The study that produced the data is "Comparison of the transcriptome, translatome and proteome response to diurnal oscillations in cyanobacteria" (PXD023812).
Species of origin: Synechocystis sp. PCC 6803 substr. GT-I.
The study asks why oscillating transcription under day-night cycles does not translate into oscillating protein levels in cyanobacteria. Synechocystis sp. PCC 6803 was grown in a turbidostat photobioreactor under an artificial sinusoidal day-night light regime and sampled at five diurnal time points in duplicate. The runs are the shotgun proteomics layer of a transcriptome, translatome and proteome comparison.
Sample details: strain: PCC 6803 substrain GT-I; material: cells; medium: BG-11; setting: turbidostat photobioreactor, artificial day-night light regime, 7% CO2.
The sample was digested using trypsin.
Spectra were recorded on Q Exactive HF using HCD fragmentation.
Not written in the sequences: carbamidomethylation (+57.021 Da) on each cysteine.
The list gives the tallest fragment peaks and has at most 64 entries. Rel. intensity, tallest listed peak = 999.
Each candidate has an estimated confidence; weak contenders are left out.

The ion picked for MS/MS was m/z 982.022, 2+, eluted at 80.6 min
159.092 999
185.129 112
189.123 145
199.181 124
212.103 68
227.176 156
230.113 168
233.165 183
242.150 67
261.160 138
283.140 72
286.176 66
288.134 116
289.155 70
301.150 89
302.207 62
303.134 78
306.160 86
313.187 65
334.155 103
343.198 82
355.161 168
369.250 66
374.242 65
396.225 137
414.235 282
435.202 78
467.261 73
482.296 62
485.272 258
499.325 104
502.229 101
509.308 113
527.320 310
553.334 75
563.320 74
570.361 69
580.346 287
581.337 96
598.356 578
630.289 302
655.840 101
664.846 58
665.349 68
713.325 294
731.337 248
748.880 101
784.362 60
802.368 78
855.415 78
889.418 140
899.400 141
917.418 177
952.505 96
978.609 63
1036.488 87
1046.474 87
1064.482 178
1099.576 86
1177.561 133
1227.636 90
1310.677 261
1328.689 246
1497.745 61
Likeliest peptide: LATQLAPEQFQTWFILG [99%]
Mods: none
Calculated mass: 1962.0251 Da
Intensity explained: 71%
Protein: Sll0837 protein (sll0837, P73762)
Location: 74-90
Species: Synechocystis sp.
Neutral mass: 1962.029 Da
Order not fixed by the main ion series: L1-A2, P7-Q9, W13-F14, L16-G17
Assigned peaks: {"159.092": "W immonium", "185.129": "b(2)", "189.123": "y(2)", "199.181": "int. IL-CO", "212.103": "int. TQ-H2O", "227.176": "int. IL", "230.113": "int. TQ", "233.165": "int. FI-CO", "242.150": "int. QL", "261.160": "int. FI", "283.140": "int. ATQ-H2O", "286.176": "b(3)", "288.134": "int. TW", "301.150": "int. ATQ", "302.207": "y(3)", "306.160": "int. WF-CO", "313.187": "int. QLA", "334.155": "int. WF", "343.198": "int. TQL", "355.161": "int. PEQ", "374.242": "int. FIL", "396.225": "b(4)-H2O", "414.235": "b(4)", "435.202": "int. TWF", "499.325": "a(5)", "502.229": "int. PEQF", "509.308": "b(5)-H2O", "527.320": "b(5)", "570.361": "a(6)", "580.346": "b(6)-H2O", "598.356": "b(6)", "630.289": "int. PEQFQ", "731.337": "int. PEQFQT", "952.505": "b(9)", "1099.576": "b(10)", "1227.636": "b(11)", "1310.677": "b(12)-H2O", "1328.689": "b(12)", "1497.745": "b(13)-NH3"}